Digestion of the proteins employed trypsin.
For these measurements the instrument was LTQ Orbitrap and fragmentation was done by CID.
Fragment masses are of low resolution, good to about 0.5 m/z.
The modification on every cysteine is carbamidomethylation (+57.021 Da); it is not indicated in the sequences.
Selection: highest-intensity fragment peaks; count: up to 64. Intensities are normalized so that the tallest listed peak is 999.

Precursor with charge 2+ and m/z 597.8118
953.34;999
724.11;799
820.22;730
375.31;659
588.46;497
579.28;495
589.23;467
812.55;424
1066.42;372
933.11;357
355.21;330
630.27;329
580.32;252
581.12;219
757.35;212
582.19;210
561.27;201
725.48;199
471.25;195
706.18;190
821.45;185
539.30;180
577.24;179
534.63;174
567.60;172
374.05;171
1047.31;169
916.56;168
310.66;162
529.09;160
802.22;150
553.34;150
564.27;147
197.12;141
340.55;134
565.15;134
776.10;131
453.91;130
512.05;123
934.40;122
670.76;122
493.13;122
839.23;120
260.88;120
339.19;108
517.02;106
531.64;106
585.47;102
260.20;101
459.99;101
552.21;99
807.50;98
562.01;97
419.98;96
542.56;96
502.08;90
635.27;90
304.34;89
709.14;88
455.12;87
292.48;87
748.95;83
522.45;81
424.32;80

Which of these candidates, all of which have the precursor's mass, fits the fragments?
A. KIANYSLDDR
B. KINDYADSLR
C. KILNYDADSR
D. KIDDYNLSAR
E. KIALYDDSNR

Answer: B
The matched b and y ions number 3 for A, 10 for B, 5 for C, 6 for D and 4 for E.

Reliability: firm
Fragment annotation: 375.31 y3 | 561.27 y5 | 724.11 y6 | 839.23 y7 | 953.34 y8 | 1066.42 y9 | 471.25 b4 | 820.22 b7 | 339.19 b3-NH3 | 802.22 b7-H2O | 588.46 precursor-H2O^2